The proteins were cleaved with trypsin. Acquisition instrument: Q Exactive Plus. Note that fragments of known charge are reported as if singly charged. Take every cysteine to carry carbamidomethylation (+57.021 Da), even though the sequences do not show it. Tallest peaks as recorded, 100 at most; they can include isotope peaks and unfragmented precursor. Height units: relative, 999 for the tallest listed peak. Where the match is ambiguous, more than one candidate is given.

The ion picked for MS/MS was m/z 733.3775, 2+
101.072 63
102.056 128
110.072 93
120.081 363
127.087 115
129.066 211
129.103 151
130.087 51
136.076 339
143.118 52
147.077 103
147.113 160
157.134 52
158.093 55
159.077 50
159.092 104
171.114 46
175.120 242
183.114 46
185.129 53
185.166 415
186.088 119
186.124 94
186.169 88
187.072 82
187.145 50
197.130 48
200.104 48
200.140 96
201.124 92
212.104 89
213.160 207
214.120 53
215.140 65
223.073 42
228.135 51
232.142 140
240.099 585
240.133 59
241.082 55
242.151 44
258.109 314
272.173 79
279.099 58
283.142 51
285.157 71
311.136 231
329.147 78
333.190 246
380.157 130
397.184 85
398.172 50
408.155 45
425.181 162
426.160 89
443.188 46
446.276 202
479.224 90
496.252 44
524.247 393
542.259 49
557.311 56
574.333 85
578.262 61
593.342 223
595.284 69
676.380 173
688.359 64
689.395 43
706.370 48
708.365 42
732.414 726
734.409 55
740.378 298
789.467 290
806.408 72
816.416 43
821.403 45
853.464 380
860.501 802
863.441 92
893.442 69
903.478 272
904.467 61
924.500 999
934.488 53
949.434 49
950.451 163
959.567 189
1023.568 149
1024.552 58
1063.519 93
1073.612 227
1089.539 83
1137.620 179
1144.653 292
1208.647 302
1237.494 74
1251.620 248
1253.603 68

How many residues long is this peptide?
A total of 13 residues.

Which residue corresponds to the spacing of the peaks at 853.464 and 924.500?
Gap: 71.036 | Match: alanine (A) | Residue mass: 71.037

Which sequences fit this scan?
EQANVALM[Oxidation]FLTGR - 0.99

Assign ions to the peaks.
[(924.500, "y8"), (860.501, "y8-CH4SO"), (240.099, "b2-H2O"), (524.247, "b5-H2O"), (853.464, "y7"), (120.081, "F immonium"), (258.109, "b2"), (1208.647, "y11"), (740.378, "y6"), (1144.653, "y11-CH4SO"), (789.467, "y7-CH4SO"), (333.190, "y3"), (175.120, "y1"), (311.136, "b3-H2O"), (1073.612, "y10-CH4SO"), (593.342, "y5"), (446.276, "y4"), (959.567, "y9-CH4SO"), (1137.620, "y10"), (676.380, "y6-CH4SO"), (425.181, "b4-H2O"), (1023.568, "y9"), (232.142, "y2"), (102.056, "a1"), (186.088, "int. AN"), (186.124, "int. NV-CO"), (426.160, "b4-NH3"), (329.147, "b3"), (285.157, "int. ANV"), (595.284, "b6-H2O"), (215.140, "int. LT"), (101.072, "Q immonium"), (158.093, "y1-NH3"), (241.082, "b2-NH3"), (214.120, "int. NV"), (185.129, "int. AL"), (143.118, "int. VA-CO"), (157.134, "int. AL-CO"), (187.145, "int. LT-CO"), (159.077, "int. TG"), (542.259, "b5"), (200.104, "int. QA"), (197.130, "int. LT-H2O"), (443.188, "b4"), (171.114, "int. VA"), (708.365, "b7-H2O")]

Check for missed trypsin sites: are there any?
No site was missed.